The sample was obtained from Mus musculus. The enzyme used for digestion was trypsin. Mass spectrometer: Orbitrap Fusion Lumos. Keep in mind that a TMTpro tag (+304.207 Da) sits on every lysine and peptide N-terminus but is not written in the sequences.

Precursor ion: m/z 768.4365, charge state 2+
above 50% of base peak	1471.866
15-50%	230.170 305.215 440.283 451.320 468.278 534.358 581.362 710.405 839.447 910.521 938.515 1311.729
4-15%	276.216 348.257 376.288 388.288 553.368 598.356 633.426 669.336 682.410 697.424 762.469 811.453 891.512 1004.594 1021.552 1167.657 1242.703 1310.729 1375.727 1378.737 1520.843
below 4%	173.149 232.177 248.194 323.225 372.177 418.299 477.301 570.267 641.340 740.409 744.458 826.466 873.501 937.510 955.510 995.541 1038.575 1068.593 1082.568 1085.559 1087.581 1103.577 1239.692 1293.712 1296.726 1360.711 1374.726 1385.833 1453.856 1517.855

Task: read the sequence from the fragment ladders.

The precursor m/z of 768.4365 at charge 2+ translates to a neutral mass of 1534.858 Da.

y fragments, read from the C-terminus, starting with one water and one proton (19.018):
y1 451.320: +432.302 = K(+304.21)
y2 598.356: +147.036 = M(+15.99)
y3 697.424: +99.068 = V
y4 826.466: +129.042 = E
y5 955.510: +129.044 = E
y6 1068.593: +113.083 = L/I
MH+ - last y ion: 467.27 = Y with the terminal +304.21

b ions, from the N-terminus, starting at a proton (1.007):
b1 468.278: +467.271 = Y with the terminal +304.21
b2 581.362: +113.084 = L/I
b3 710.405: +129.043 = E
b4 839.447: +129.042 = E
b5 938.515: +99.068 = V
b6 1085.559: +147.044 = M(+15.99)
Spacing between the final b ion and MH+ minus water: 432.30 = K(+304.21)

The match is YLEEVM(ox)K (calculated mass 1534.856 Da). Caveat: nothing in these steps tells L from I.

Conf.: high, 99%
What each peak is: 305.215 [whole tag], 372.177 [internal LEE], 440.283 [a1], 451.320 [y1], 468.278 [b1], 534.358 [y2-CH4SO], 553.368 [a2], 581.362 [b2], 598.356 [y2], 633.426 [y3-CH4SO], 682.410 [a3], 697.424 [y3], 710.405 [b3], 762.469 [y4-CH4SO], 811.453 [a4], 826.466 [y4], 839.447 [b4], 891.512 [y5-CH4SO], 910.521 [a5], 938.515 [b5], 955.510 [y5], 1004.594 [y6-CH4SO], 1021.552 [b6-CH4SO], 1068.593 [y6], 1085.559 [b6]